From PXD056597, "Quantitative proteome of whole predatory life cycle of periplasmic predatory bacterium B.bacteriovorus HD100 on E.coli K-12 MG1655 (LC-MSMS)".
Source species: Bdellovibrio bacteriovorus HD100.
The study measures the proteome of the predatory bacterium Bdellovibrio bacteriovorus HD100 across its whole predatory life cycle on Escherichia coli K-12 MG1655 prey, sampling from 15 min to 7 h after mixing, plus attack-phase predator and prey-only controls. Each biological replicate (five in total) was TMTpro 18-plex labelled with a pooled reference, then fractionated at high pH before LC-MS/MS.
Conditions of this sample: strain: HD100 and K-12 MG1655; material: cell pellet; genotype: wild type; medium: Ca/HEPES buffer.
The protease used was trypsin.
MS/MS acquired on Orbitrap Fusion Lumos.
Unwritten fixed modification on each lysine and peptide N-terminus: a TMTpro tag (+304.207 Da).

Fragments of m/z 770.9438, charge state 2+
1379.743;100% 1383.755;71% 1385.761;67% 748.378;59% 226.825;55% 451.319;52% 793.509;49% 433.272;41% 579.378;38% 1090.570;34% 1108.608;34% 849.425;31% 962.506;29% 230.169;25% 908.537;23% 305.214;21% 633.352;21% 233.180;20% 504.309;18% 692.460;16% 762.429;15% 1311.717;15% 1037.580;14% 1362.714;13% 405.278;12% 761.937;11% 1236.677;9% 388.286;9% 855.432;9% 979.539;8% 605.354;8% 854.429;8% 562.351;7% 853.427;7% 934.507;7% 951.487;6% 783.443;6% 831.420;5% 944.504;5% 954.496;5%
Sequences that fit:
1. QAEDTLQK [99%]
Modifications: only the fixed ones
Chemical formula: C54[13C]14H115N13[15N]4O22
Calculated mass: 1539.8754 Da
Mass error: -1.5 ppm
Organism: Bdellovibrio bacteriovorus
Precursor neutral mass: 1539.873 Da
Fragment assignments: 305.214 whole tag; 405.278 a1; 433.272 b1; 451.319 y1; 504.309 b2; 562.351 y2-NH3; 579.378 y2; 605.354 a3; 633.352 b3; 692.460 y3; 748.378 b4; 761.937 prec-H2O²⁺; 762.429 prec-NH3²⁺; 793.509 y4; 831.420 b5-H2O; 849.425 b5; 908.537 y5; 944.504 b6-H2O; 962.506 b6; 1037.580 y6; 1090.570 b7; 1108.608 y7